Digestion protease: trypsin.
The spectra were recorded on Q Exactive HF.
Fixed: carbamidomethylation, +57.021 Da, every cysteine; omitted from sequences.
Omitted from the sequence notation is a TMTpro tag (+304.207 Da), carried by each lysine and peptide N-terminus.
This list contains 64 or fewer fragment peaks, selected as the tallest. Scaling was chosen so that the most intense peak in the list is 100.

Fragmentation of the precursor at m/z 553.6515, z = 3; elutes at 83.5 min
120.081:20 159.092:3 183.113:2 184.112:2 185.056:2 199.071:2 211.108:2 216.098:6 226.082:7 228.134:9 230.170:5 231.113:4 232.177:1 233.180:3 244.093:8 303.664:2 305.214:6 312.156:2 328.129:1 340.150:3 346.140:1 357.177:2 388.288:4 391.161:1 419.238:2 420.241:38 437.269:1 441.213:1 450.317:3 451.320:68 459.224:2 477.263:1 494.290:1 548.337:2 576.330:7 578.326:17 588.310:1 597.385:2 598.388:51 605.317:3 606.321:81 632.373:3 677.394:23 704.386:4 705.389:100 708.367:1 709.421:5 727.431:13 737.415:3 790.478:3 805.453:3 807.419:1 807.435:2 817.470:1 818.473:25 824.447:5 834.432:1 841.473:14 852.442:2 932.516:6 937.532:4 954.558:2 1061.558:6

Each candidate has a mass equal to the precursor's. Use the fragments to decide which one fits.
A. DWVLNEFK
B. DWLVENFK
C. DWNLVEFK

Option A.

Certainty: almost certain, 99%
Marked peaks:
y1: 451.320
y2: 598.388
y3: 727.431
y4: 841.473
y5: 954.558
b1: 420.241
b2: 606.321
b3: 705.389
b4: 818.473
b5: 932.516
b6: 1061.558
y3-H2O: 709.421
y4-NH3: 824.447
y5-NH3: 937.532
b2-H2O: 588.310
a2: 578.326
a3: 677.394
a4: 790.478
int. NE-CO: 216.098
int. NE-H2O: 226.082
int. LN: 228.134
int. NE: 244.093
int. LNE: 357.177
int. NEF: 391.161
immonium F: 120.081
immonium W: 159.092
tag ion: 305.214